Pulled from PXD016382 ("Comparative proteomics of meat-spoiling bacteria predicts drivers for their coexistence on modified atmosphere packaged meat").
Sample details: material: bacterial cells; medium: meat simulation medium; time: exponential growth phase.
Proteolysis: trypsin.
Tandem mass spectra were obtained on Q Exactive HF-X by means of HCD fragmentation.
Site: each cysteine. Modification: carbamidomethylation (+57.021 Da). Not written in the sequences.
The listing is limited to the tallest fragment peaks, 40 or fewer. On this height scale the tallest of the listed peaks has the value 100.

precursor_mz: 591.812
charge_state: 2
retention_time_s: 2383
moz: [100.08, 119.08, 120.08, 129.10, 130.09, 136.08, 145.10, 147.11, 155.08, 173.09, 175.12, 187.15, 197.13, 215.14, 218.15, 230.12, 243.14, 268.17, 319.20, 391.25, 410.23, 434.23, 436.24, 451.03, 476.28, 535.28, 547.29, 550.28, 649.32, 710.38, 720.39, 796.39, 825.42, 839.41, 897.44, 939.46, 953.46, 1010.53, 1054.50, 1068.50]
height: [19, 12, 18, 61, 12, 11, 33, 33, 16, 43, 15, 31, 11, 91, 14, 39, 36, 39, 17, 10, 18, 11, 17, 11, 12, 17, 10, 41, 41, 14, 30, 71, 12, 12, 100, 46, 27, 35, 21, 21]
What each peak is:
m/z 147.11: y1
m/z 218.15: y2
m/z 319.20: y3
m/z 434.23: y4
m/z 535.28: y5
m/z 649.32: y6
m/z 796.39: y7
m/z 897.44: y8
m/z 1010.53: y9
m/z 173.09: b2
m/z 129.10: y1-18
m/z 130.09: y1-17
m/z 547.29: y10-18^2
m/z 155.08: b2-18
m/z 268.17: b3-18
m/z 145.10: a2
m/z 187.15: int. TL-28
m/z 197.13: int. TL-18
m/z 215.14: int. TL
m/z 120.08: imm. F
Best candidate: ATLTFNTDTAK
Confidence: 0.99
Chemical formula: C51H83N13O19 | Backbone bonds with an ion: 9 of 10 | Order not fixed by the main ion series: A1-T2